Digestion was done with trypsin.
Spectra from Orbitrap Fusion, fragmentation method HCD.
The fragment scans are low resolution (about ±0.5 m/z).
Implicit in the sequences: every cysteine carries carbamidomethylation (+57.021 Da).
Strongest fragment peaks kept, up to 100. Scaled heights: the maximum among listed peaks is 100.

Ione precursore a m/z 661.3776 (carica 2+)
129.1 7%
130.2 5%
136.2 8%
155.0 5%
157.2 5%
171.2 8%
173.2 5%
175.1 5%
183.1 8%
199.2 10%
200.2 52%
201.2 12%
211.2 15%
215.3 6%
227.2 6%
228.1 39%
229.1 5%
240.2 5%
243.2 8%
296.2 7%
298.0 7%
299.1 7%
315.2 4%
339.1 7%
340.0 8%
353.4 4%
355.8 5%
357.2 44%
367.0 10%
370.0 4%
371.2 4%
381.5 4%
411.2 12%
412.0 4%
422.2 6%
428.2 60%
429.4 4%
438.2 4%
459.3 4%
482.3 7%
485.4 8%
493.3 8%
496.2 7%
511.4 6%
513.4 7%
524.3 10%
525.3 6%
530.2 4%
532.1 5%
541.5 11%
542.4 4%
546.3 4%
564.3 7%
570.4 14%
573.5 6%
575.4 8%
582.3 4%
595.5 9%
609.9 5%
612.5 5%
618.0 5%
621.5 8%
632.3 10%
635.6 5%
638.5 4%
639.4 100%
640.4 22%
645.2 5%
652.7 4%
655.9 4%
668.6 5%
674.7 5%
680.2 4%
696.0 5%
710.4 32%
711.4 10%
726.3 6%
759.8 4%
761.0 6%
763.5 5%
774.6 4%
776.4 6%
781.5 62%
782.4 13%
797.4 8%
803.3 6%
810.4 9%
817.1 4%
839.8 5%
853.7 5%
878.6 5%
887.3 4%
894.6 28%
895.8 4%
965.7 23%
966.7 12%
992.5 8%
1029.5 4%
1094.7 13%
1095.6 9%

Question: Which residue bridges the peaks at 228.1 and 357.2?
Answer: The spacing comes out at 129.1. That corresponds to glutamate (E), residue mass 129.0.

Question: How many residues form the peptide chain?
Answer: 14 residues long.

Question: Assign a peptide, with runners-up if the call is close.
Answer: NLEAIAAPGGPLAK - very high, 99%

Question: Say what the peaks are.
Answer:
y1-H2O	129.1
a2	200.2
b2-NH3	211.2
b2	228.1
b3-H2O	339.1
b3	357.2
b4-NH3	411.2
b4-NH3 M+1	412.0
b4 or y4	428.2
y5	485.4
a5	513.4
b5-NH3	524.3
b5	541.5
y6	542.4
b6-NH3 or y13-H2O(2+)	595.5
y7	639.4
y7 M+1	640.4
y8	710.4
y8 M+1	711.4
y9	781.5
y9 M+1	782.4
y10	894.6
y10 M+1	895.8
y11	965.7
y11 M+1	966.7
y12	1094.7
y12 M+1	1095.6

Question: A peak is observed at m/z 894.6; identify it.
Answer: The m/z 894.6 peak is y10, meaning the last 10 residues (IAAPGGPLAK), charge 1+.

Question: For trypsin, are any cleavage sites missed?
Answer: It has none.